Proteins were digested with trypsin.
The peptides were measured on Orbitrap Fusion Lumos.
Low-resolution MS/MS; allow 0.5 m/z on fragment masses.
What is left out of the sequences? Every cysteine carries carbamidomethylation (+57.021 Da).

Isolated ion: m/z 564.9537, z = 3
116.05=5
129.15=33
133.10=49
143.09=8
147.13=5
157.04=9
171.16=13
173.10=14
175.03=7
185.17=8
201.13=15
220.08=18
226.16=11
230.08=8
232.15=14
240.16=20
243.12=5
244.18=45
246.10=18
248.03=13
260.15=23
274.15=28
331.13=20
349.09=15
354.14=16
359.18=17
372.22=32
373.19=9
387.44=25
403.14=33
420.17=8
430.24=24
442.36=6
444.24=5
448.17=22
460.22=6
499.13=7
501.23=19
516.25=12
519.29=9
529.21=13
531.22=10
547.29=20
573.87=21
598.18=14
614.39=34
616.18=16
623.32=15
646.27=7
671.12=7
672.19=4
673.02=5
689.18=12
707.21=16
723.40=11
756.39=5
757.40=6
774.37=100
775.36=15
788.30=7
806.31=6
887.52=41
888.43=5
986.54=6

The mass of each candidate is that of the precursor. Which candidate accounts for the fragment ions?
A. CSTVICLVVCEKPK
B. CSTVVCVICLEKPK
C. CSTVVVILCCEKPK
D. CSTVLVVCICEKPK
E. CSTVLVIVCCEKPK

Candidate B, CSTVVCVICLEKPK. Count of matched b and y ions: 13 for A, 20 for B, 15 for C, 13 for D and 12 for E.

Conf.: secure, 99%
Fragment ions:
mz,ion
129.15,y1-H2O
133.10,a1
147.13,y1
220.08,a2
226.16,y2-H2O
230.08,b2-H2O
244.18,y2
248.03,b2
331.13,b3-H2O
349.09,b3
354.14,y3-H2O or b6²⁺
372.22,y3
373.19,y3 13C
420.17,a4
430.24,b4-H2O
444.24,y7²⁺
448.17,b4
460.22,b8²⁺
501.23,y4
519.29,a5
529.21,b5-H2O
531.22,b9-H2O²⁺
547.29,b5
573.87,y9²⁺
614.39,y5
623.32,y10²⁺
673.02,y11²⁺
689.18,b6-H2O
707.21,b6
723.40,y12²⁺
756.39,y6-H2O
757.40,y6-NH3
774.37,y6
775.36,y6 13C
788.30,b7-H2O
806.31,b7
887.52,y7
888.43,y7 13C
986.54,y8